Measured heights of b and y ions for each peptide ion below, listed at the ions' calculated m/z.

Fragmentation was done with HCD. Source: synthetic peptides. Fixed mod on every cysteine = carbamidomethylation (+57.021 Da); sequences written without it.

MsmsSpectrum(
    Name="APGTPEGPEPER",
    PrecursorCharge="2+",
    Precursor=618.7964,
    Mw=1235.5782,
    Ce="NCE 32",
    mass=np.array([169.097,175.119,226.119,327.166,401.214,455.717,506.241,553.262,583.278,610.283,627.310,684.331,813.374,836.378,910.427,1011.474,1068.496,1165.548]),
    I=np.array([110,40,60,290,120,260,60,10,260,100,80,260,70,10,1000,40,200,10]),
    assignment=["b2","y1","b3","b4","y3","y8++","y9++","b6","y11++","b7","y5","y6","y7","b9","y8","y9","y10","y11"]
)

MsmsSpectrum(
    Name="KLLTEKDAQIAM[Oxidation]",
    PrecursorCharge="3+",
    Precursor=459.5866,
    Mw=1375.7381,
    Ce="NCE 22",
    mass=np.array([166.053,237.090,242.186,350.174,355.270,414.745,450.263,456.318,514.293,570.835,585.361,606.353,899.520,1027.578]),
    I=np.array([1000,430,30,50,90,20,40,40,260,440,80,540,30,20]),
    assignment=["y1","y2","b2","y3","b3","b7++","b8++","b4","b9++","b10++","b5","b11++","b8","b9"]
)

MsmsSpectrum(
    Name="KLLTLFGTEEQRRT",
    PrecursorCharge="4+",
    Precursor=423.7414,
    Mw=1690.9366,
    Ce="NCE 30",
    mass=np.array([242.186,280.667,345.188,355.270,375.188,409.709,456.318,460.233,488.744,562.278,569.402,618.820]),
    I=np.array([10,60,40,50,20,70,160,110,1000,630,190,30]),
    assignment=["b2","y4++","y5++","b3","y9+++","y6++","b4","y7++","y8++","y9++","b5","y10++"]
)

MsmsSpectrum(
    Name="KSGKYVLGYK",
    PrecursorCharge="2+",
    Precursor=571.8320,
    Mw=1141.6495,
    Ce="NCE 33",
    mass=np.array([147.113,216.134,310.176,367.198,480.282,507.785,579.350,742.413,776.466,833.488,927.530,996.551,1014.562]),
    I=np.array([553,66,158,237,263,224,158,224,118,118,355,303,1000]),
    assignment=["y1","b2","y2","y3","y4","y9++","y5","y6","b7","b8","y8","b9","y9"]
)

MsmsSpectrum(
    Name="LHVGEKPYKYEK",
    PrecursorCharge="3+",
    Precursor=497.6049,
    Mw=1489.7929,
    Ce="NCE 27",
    mass=np.array([147.113,251.150,276.155,350.219,381.219,414.219,439.219,478.266,536.283,542.787,567.314,571.298,608.330,620.832,664.378,672.851,689.362,730.377,827.430]),
    I=np.array([50,460,10,130,10,160,30,80,60,10,20,290,10,1000,30,50,100,30,130]),
    assignment=["y1","b2","y2","b3","b7++","y6++","y3","y7++","b5","y8++","y4","y9++","b10++","y10++","b6","b11++","y11++","y5","y6"]
)

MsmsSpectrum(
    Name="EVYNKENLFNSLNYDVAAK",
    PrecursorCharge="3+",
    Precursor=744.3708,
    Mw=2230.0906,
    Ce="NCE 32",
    mass=np.array([147.113,218.150,229.118,289.187,388.255,392.182,439.206,447.240,495.748,503.282,506.225,621.312,626.304,666.346,669.820,763.362,780.389,863.444,877.405,893.473,920.465,980.505,990.489,1001.997,1007.481,1094.548,1137.557,1241.616,1338.632,1354.700,1451.717,1468.743,1597.786]),
    I=np.array([160,200,400,380,340,30,20,20,30,280,50,20,30,410,40,250,1000,90,280,380,50,440,360,100,20,550,30,130,30,20,20,20,20]),
    assignment=["y1","y2","b2","y3","y4","b3","b7++","y8++","b8++","y5","b4","y11++","b10++","y6","b11++","b6","y7","y15++","b7","y8","y16++","y9","b8","y17++","b17++","y10","b9","y11","b11","y12","b12","y13","y14"]
)

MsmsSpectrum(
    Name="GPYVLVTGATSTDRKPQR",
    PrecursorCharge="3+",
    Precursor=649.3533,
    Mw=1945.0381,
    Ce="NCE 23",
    mass=np.array([155.081,318.145,417.213,530.297,580.313,608.823,629.366,659.347,708.881,730.413,765.423,814.958,896.489]),
    I=np.array([68,205,182,182,45,318,114,523,795,45,1000,386,182]),
    assignment=["b2","b3","b4","b5","y10++","y11++","b6","y12++","y13++","b7","y14++","y15++","y16++"]
)

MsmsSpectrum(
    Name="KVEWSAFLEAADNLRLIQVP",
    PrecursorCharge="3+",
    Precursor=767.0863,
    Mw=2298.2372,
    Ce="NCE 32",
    mass=np.array([116.071,215.139,228.171,343.198,357.213,424.719,481.261,543.293,545.782,581.301,630.325,701.362,725.467,838.551,848.430,865.947,922.489,961.514,979.031,1043.060,1067.621,1090.557,1092.594,1232.631]),
    I=np.array([1000,230,20,30,70,30,50,60,70,30,40,130,30,20,200,150,220,120,220,300,30,90,100,20]),
    assignment=["y1","y2","b2","y3","b3","b7++","b8++","b4","b9++","b10++","b5","b6","y6","y7","b7","b15++","b16++","b8","b17++","b18++","y9","b9","b19++","b11"]
)

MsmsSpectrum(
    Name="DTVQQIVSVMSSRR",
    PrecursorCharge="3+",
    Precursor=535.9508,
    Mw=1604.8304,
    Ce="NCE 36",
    mass=np.array([175.119,217.082,411.716,461.250,517.792,581.822,636.325,645.851,695.385,822.425,921.493]),
    I=np.array([520,290,240,330,390,840,60,1000,600,140,60]),
    assignment=["y1","b2","y7++","y8++","y9++","y10++","y5","y11++","y12++","y7","y8"]
)

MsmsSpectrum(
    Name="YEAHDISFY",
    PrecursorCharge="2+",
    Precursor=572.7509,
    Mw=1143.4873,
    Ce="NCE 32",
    mass=np.array([182.081,293.113,308.622,329.150,408.680,416.182,501.209,616.236,729.320,816.352,852.389,963.421]),
    I=np.array([1000,60,20,290,30,40,140,540,360,450,30,130]),
    assignment=["y1","b2","b5++","y2","b7++","y3","b4","b5","b6","b7","y7","b8"]
)

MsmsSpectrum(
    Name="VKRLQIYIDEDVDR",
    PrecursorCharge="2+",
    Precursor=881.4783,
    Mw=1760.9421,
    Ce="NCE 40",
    mass=np.array([175.119,290.146,384.272,389.214,497.356,504.241,625.414,633.284,738.498,748.311,901.562,1024.458,1129.673,1137.542,1373.742,1378.685,1587.838]),
    I=np.array([1000,50,80,500,40,100,50,280,60,60,60,150,180,80,130,80,50]),
    assignment=["y1","y2","b3","y3","b4","y4","b5","y5","b6","y6","b7","y8","b9","y9","b11","y11","b13"]
)

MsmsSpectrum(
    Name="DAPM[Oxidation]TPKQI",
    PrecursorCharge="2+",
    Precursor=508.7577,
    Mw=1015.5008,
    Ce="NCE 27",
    mass=np.array([132.102,187.071,260.160,388.255,415.726,451.244,485.308,532.207,586.356,733.391,830.444,885.413]),
    I=np.array([30,60,20,10,1000,20,60,10,50,30,110,30]),
    assignment=["y1","b2","y2","y3","y7++","y8++","y4","b5","y5","y6","y7","b8"]
)

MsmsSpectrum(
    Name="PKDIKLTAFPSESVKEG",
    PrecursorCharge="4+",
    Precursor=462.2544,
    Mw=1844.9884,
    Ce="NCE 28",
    mass=np.array([205.082,226.155,260.142,291.684,333.177,341.182,348.226,398.750,416.706,432.245,434.269,454.266,507.803,519.277,556.329,582.361,599.845,648.320,695.445,735.352,796.493,832.405,867.530,1014.598]),
    I=np.array([30,130,90,80,460,230,80,30,130,200,310,140,1000,520,90,60,140,220,40,150,40,30,60,70]),
    assignment=["y2","b2","y5++","b5++","y3","b3","b6++","b7++","y8++","y4","b8++","b4","b9++","y5","b10++","b5","b11++","y6","b6","y7","b7","y8","b8","b9"]
)

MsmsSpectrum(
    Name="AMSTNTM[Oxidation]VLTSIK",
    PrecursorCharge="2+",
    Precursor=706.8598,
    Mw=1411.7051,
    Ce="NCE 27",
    mass=np.array([147.113,203.085,260.197,290.117,347.229,391.165,448.277,454.760,505.208,511.781,561.361,562.305,605.821,660.429,671.341,753.291,807.464,852.359,908.512,965.443,1022.555,1066.491,1123.603,1210.635]),
    I=np.array([210,540,90,220,320,20,520,30,40,140,340,170,420,220,150,30,300,40,470,60,570,30,390,1000]),
    assignment=["y1","b2","y2","b3","y3","b4","y4","y8++","b5","y9++","y5","y10++","y11++","y6","y12++","b7","y7","b8","y8","b9","y9","b10","y10","y11"]
)